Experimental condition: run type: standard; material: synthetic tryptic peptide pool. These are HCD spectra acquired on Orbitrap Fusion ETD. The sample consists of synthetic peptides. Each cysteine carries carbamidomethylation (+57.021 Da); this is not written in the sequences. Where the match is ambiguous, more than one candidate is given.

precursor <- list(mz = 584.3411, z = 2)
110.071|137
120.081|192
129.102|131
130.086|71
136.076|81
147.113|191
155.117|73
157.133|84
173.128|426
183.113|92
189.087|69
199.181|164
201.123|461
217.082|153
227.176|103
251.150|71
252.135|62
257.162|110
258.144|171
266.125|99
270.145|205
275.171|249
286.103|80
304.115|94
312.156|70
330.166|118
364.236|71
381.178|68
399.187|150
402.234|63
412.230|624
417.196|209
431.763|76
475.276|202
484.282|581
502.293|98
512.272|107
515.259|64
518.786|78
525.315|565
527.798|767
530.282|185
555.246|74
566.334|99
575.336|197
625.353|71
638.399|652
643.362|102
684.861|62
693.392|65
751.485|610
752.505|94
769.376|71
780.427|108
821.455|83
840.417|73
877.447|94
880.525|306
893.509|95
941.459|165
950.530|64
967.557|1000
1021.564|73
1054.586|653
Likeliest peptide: LSSELLLHQK
Assignment confidence: high, 99%
Modifications: none | Formula: C52H90N14O16 | Calculated monoisotopic mass: 1166.6659 Da | Matched intensity: 86% | Backbone bonds with an ion: 9 of 9 | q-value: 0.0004 | Precursor neutral mass: 1166.668 Da | Cleavage: one end was not made by the enzyme | Stretches of unproven order: none
Identified fragments: 147.113 = y1 +K; 275.171 = y2 +Q; 412.230 = y3 +H; 525.315 = y4 +L; 638.399 = y5 +L; 751.485 = y6 +L; 880.525 = y7 +E; 967.557 = y8 +S; 484.282 = y8^2+; 1054.586 = y9 +S; 527.798 = y9^2+; 201.123 = b2 +LS; 417.196 = b4 +SE; 530.282 = b5 +L; 643.362 = b6 +L; 893.509 = b8 +LH; 1021.564 = b9 +Q; 129.102 = y1-H2O; 130.086 = y1-NH3; 257.162 = y2-H2O; 258.144 = y2-NH3; 431.763 = y7-H2O^2+; 950.530 = y8-NH3; 475.276 = y8-H2O^2+; 183.113 = b2-H2O; 270.145 = b3-H2O; 399.187 = b4-H2O; 512.272 = b5-H2O; 625.353 = b6-H2O; 173.128 = a2; 502.293 = a5; 575.336 = parent-H2O^2+; 189.087 = int. SE-CO; 199.181 = int. LL-CO; 217.082 = int. SE; 227.176 = int. LL; 251.150 = int. LH; 266.125 = int. HQ; 286.103 = int. SSE-H2O; 304.115 = int. SSE; 312.156 = int. SEL-H2O; 330.166 = int. SEL; 364.236 = int. LLH; 110.071 = imm. H